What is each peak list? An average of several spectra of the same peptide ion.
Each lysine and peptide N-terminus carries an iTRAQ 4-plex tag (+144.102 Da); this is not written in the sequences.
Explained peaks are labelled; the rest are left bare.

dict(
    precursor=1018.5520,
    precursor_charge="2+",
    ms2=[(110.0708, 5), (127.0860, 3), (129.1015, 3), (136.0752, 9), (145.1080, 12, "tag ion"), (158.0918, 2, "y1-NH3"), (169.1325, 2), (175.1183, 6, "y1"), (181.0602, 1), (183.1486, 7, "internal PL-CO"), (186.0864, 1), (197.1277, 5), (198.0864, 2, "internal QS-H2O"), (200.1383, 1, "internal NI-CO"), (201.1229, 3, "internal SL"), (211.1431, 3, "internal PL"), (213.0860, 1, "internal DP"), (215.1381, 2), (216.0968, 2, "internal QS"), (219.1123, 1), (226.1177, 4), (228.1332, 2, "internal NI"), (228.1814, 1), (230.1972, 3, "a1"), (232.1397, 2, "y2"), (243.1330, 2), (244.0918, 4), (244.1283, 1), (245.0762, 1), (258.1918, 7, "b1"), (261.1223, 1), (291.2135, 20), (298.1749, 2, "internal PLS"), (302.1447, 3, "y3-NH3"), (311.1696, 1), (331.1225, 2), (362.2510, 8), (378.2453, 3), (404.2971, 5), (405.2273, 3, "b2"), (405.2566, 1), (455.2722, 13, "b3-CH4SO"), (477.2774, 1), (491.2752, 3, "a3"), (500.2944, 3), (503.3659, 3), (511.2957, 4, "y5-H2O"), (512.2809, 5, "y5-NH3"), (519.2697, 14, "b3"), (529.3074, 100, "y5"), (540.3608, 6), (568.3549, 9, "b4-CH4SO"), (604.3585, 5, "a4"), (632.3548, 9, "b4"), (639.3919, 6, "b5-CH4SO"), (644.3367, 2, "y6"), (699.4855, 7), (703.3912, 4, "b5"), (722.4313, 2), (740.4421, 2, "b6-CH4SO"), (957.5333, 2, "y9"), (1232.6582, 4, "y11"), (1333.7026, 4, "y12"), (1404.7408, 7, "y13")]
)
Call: LM(ox)NIATFQSLIDPLSGR
Certainty: 99%
Calculated mass: 2035.0894 Da | Matched intensity: 70% | Backbone bonds with an ion: 11 of 16 | Residues the ladder does not order: F7-Q8, S9-I11, P13-S15

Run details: Biological source: Plasmodium falciparum. Spectra were acquired by HCD fragmentation.